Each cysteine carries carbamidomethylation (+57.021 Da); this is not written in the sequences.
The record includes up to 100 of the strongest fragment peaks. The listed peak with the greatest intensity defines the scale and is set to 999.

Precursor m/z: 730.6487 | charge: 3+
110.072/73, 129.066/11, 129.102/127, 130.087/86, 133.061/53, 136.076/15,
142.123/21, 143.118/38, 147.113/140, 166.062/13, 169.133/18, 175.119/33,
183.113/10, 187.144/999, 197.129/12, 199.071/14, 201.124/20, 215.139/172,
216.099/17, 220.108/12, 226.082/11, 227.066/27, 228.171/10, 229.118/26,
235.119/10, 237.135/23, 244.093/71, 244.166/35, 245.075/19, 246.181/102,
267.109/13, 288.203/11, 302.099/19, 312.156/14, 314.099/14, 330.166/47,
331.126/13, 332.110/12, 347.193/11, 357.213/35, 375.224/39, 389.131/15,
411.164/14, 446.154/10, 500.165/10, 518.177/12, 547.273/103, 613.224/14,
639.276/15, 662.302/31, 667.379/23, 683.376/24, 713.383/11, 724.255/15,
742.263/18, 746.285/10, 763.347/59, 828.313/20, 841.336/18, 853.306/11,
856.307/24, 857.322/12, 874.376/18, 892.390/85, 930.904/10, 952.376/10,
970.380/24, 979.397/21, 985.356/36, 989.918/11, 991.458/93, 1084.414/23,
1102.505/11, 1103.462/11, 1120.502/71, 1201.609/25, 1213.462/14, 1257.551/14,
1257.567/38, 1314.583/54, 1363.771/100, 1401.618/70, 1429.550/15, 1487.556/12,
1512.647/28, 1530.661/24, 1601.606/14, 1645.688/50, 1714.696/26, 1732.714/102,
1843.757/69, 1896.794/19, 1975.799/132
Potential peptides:
1. TLDQSDESGHEVETDGDEVK [0.99]
Modifications: none
Formula: C87H136N24O42
Precursor error: -0.1 ppm
Explained intensity: 78%
Bonds covered: 17 of 19
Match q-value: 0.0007
Protein match: Angiotensin-converting enzyme (LOC118269827, A0A9R0ECL2)
Protein's organism: Spodoptera frugiperda
Order not shown by the fragments: T1-L2, G16-D17
Labelled peaks: 187.144 a2; 215.139 b2; 147.113 y1; 1975.799 y18; 129.102 y1-H2O; 547.273 y5; 246.181 y2; 1732.714 y16; 991.458 y9; 130.087 y1-NH3; 892.390 y8; 110.072 imm. H; 244.093 DQ internal; 1120.502 y10; 1401.618 y13; 1843.757 y17-NH3; 763.347 y7; 1314.583 y12; 1645.688 y15; 330.166 b3; 375.224 y3; 1257.567 y11; 357.213 y3-H2O; 662.302 y6; 1512.647 y14-H2O; 227.066 DE-H2O internal; 1714.696 y16-H2O; 229.118 LD internal; 1530.661 y14; 979.397 y18-H2O^2+; 201.124 LD-CO internal; 302.099 GDE internal; 245.075 DE internal; 874.376 y8-H2O; 216.099 QS internal; 389.131 DESG internal; 314.099 SDE-H2O internal; 411.164 ESGH internal; 312.156 b3-H2O; 267.109 HE internal; 331.126 DQS internal; 332.110 SDE internal; 197.129 b2-H2O; 446.154 DQSD internal; 228.171 y2-H2O

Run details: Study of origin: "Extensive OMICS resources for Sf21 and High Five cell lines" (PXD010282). The study's record names Spodoptera frugiperda and Trichoplusia ni. Sample details: strain: Sf21; material: cells; extract: tryptic peptides, high pH reversed-phase prefractionated; method: MaxQuant Andromeda peak list, HCD FTMS. The sample was digested using trypsin. Processing: isotope clusters collapsed and converted to charge 1; other peaks left as measured.